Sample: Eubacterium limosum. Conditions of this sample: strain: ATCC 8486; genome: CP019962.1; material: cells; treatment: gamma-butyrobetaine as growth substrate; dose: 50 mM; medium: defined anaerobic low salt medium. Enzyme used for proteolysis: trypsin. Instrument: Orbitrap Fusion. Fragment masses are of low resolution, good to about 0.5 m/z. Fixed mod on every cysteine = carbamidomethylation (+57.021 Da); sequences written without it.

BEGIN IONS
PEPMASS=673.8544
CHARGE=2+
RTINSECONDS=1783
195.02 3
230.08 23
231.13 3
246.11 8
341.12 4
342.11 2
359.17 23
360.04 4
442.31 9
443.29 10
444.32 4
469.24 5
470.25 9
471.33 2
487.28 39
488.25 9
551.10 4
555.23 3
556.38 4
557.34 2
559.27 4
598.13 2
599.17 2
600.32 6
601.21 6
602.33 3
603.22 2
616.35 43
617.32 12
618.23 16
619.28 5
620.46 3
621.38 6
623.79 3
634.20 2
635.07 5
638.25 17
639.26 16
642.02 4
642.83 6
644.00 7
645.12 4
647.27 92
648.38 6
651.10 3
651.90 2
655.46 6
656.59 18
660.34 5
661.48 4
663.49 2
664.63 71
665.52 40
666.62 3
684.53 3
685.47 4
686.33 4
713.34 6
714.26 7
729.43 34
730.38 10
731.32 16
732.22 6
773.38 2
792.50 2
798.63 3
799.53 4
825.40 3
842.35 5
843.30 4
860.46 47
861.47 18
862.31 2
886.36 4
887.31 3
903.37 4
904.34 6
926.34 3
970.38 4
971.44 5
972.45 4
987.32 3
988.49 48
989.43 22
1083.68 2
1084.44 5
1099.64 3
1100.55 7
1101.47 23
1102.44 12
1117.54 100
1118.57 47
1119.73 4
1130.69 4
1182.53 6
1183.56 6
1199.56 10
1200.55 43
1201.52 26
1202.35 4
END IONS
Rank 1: TQEQMLEQIVK
Posterior probability: 0.99
Modified residues: none; Calculated mass: 1345.6912 Da; Precursor mass error: +2.3 ppm; Cleavages seen: 8 of 10; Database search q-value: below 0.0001; Protein match: Diol dehydratase small subunit (pduE, A0AAC9QT38); Taxon: Eubacterium limosum; Precursor neutral mass: 1345.694 Da
Explained peaks:
246.11: y(2)+
487.28: y(4)+
616.35: y(5)+
729.43: y(6)+
860.46: y(7)+
988.49: y(8)+
1117.54: y(9)+
230.08: b(2)+
618.23: b(5)+
731.32: b(6)+
1101.47: b(9)+
1200.55: b(10)+
1099.64: y(9)-H2O+
1100.55: y(9)-NH3+
341.12: b(3)-H2O+
713.34: b(6)-H2O+
714.26: b(6)-NH3+
970.38: b(8)-H2O+
1084.44: b(9)-NH3+
1182.53: b(10)-H2O+
1183.56: b(10)-NH3+
359.17: b(3)+ or y(3)+
470.25: b(4)-NH3+ or y(4)-NH3+
664.63: precursor-H2O++
488.25: y(4)+ isotope
617.32: y(5)+ isotope
619.28: b(5)+ isotope
730.38: y(6)+ isotope
732.22: b(6)+ isotope
861.47: y(7)+ isotope
989.43: y(8)+ isotope
1102.44: b(9)+ isotope
1118.57: y(9)+ isotope
1201.52: b(10)+ isotope